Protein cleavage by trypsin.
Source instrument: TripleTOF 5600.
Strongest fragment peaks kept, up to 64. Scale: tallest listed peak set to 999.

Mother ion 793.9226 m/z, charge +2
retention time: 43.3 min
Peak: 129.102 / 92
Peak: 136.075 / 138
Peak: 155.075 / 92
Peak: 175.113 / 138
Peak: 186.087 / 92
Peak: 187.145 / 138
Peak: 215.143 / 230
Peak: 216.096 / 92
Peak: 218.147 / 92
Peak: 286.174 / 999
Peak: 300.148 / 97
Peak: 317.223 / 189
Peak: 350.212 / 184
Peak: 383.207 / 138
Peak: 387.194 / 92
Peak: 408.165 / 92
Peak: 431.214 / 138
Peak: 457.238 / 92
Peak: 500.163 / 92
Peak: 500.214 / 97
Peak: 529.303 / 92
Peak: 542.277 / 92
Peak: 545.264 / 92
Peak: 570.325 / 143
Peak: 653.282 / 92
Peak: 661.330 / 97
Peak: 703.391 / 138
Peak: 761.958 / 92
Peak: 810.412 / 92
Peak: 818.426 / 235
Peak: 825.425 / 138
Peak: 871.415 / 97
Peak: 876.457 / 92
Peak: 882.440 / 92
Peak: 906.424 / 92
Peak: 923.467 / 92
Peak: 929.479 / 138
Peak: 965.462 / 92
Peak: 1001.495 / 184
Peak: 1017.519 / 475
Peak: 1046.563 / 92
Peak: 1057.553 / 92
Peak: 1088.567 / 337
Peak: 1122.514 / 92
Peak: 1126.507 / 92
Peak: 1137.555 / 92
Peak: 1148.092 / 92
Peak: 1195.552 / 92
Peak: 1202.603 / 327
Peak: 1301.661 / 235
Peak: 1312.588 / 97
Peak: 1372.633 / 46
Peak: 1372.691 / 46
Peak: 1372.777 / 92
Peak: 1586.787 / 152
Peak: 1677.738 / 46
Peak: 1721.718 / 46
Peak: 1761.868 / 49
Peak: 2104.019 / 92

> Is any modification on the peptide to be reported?
No reportable modification.

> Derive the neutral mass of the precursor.
First m/z − 1.00728, then × 2: 1585.831 Da.

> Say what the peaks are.
218.147 → y2
317.223 → y3
703.391 → y7
818.426 → y8
1017.519 → y10
1088.567 → y11
1202.603 → y12
1301.661 → y13
1372.691 → y14
215.143 → b2
286.174 → b3
570.325 → b6
129.102 → y1-H2O
187.145 → a2
186.087 → internal NA

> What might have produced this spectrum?
TLAVNAAQDSADLVAK, 99%